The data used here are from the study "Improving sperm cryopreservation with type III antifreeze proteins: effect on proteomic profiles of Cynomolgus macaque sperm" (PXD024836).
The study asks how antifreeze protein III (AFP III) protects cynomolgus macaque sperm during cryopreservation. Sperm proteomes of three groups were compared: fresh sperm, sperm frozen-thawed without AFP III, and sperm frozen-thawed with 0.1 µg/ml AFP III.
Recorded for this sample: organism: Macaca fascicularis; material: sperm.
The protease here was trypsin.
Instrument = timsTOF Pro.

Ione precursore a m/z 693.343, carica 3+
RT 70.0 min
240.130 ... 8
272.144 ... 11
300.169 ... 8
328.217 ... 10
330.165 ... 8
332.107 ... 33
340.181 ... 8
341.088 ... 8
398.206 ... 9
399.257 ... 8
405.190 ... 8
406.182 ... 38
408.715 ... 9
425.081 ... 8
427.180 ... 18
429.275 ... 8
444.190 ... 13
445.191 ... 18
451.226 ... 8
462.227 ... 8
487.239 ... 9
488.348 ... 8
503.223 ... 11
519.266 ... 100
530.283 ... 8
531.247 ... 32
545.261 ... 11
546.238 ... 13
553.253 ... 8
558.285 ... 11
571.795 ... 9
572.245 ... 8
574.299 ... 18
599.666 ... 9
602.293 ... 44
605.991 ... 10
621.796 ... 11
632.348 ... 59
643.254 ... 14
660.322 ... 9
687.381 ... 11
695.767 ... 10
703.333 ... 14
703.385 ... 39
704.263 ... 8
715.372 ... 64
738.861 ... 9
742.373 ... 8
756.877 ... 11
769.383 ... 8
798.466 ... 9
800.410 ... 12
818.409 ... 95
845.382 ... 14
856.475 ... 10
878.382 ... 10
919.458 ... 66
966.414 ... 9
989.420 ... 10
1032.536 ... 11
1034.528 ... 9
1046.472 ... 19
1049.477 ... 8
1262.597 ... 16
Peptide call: VAC[+57.0215]SALITDDLTDAIIC[+57.0215]AR (confidence 0.99)
Modified residues: carbamidomethylation on C3 and carbamidomethylation on C17 | Chemical formula: C86H148N24O31S2 | Theoretical neutral mass: 2077.0184 Da | Intensity explained: 61% | Bond coverage: 10 of 18 | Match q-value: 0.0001 | Residues whose order the peaks leave open: V1-L6, C17-R19
Peak identities: 406.182 (y3), 519.266 (y4), 632.348 (y5), 703.385 (y6), 818.409 (y7), 919.458 (y8), 1032.536 (y9), 1262.597 (y11), 738.861 (y13^2), 602.293 (b6), 715.372 (b7), 1046.472 (b10), 800.410 (y7-18), 451.226 (y8-18^2), 574.299 (a6), 687.381 (a7), 328.217 (internal LIT), 330.165 (internal ITD), 332.107 (internal TDD), 399.257 (internal ALIT), 445.191 (internal ITDD)